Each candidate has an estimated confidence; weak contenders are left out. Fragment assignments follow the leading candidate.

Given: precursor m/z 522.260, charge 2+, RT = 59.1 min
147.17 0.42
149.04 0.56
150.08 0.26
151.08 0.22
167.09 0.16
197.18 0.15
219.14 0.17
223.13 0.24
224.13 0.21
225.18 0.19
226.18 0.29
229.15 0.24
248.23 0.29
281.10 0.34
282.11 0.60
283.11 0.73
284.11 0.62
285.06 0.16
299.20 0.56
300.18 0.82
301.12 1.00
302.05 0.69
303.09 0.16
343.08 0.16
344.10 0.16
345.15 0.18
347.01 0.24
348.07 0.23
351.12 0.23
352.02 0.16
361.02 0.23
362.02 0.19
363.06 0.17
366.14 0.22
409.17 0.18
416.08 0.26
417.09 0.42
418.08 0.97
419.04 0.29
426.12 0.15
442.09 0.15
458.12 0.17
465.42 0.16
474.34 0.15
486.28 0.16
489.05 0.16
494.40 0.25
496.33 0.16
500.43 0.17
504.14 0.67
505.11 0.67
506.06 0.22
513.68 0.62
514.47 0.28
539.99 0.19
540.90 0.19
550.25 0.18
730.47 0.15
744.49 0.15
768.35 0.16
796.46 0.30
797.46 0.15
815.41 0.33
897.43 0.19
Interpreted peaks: y1+ (147.17); y2+ (248.23); y4+ (494.40); y6+ (744.49); y7+ (815.41); y8++ (465.42); b2+ (229.15); b3+ (300.18); b5+ (550.25); b7+ (796.46); b8+ (897.43); b3-H2O+ (282.11); b3-NH3+ (283.11); precursor-H2O++ (513.68); b7+ isotope (797.46)
Putative peptide: NNALDFVTK with a sodium ion in place of a proton (+21.982 Da) (unlocalised) (0.90)

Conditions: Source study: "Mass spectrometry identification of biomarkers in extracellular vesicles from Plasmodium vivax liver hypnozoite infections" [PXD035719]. Sample conditions: material: plasma extracellular vesicles. The proteins had been digested by trypsin. The instrument in this experiment was Orbitrap Fusion Lumos; ions were fragmented by HCD. Expect fragment mass errors of up to 0.5 m/z.